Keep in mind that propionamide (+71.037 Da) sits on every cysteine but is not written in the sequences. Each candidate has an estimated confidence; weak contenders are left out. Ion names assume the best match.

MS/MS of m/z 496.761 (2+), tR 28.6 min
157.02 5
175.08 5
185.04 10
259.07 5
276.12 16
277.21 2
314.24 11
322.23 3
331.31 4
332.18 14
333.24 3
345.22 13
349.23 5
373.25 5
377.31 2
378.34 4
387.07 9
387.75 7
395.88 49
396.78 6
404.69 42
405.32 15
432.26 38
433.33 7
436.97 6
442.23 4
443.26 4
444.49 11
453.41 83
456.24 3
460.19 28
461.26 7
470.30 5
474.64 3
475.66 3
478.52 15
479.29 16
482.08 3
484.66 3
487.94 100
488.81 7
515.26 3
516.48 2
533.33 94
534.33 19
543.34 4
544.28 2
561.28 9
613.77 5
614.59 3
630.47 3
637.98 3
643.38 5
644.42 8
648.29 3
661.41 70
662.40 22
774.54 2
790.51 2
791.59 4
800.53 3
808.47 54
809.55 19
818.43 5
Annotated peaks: 175.08 y1 +R | 345.22 y3 +GL | 432.26 y4 +S | 533.33 y5 +T | 661.41 y6 +Q | 808.47 y7 +F | 404.69 y7 2+ | 453.41 y8 2+ +P | 185.04 b2 +SP | 332.18 b3 +F | 460.19 b4 +Q | 561.28 b5 +T | 648.29 b6 +S | 818.43 b8 +GL | 515.26 y5-H2O | 643.38 y6-H2O | 644.42 y6-NH3 | 395.88 y7-H2O 2+ | 444.49 y8-H2O 2+ | 314.24 b3-H2O | 442.23 b4-H2O | 443.26 b4-NH3 | 543.34 b5-H2O | 487.94 parent-H2O 2+ | 433.33 y4 isotope | 461.26 b4 isotope | 534.33 y5 isotope | 662.40 y6 isotope | 809.55 y7 isotope
Peptide call: SPFQTSGLR (99%)
Modified residues: none
Chemical formula: C43H69N13O14
Explained intensity: 80%
Backbone bonds with an ion: 7 of 8
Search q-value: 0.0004
Residues whose order the peaks leave open: G7-L8

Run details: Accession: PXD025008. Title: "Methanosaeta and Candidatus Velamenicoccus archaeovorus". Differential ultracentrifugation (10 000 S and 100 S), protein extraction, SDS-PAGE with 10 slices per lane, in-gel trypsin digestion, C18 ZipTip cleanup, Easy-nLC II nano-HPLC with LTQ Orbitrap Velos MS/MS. Proteolysis: trypsin. MS2 spectra: CID, acquired on LTQ Orbitrap Velos. Low-resolution MS/MS; allow 0.5 m/z on fragment masses.